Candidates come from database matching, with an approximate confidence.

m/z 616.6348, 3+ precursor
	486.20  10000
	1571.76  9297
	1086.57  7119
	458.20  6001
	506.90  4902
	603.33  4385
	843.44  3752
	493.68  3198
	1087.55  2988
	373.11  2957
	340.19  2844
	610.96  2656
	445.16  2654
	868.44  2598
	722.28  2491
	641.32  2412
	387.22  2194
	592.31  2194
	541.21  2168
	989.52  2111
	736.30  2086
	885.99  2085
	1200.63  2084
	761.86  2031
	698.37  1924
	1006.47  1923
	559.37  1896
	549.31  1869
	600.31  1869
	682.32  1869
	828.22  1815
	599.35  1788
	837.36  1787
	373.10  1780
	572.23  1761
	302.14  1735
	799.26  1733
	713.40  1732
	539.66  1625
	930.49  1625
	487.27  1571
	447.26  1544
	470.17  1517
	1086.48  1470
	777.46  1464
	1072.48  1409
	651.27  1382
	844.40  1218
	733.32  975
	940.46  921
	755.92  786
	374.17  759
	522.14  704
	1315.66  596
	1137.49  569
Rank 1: YIPC[Carbamidomethyl]DIPFENLTTHK, probability 0.90
Elemental formula: C84H126N20O25S; Calculated mass: 1846.8924 Da; Mass error: -5.3 ppm; Bond coverage: 6 of 14; From protein: Stabilizer of axonemal microtubules 1 (Saxo1, B1AXP3); Order not fixed by the main ion series: Y1-I2, P3-I6, L11-K15
What each peak is:
| m/z | ion |
|---|---|
| 486.20 | int(IPC[Carbamidomethyl]D) |
| 599.35 | y5 |
| 610.96 | p-NH3+++ |
| 713.40 | y6 |
| 989.52 | y8 |
| 1006.47 | b8 |
| 1086.57 | y9 |
| 1571.76 | y13 |

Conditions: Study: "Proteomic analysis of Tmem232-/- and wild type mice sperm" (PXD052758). The biological material was derived from Mus musculus. Sample details: material: sperm from caudal epididymis; time: 8 weeks old; multiplexed genotypes: Tmem232 knockout and wild type. Proteins were subjected to digestion with trypsin. The instrument was timsTOF Pro. Where isotope peaks gave a fragment's charge, it was converted to its singly charged m/z.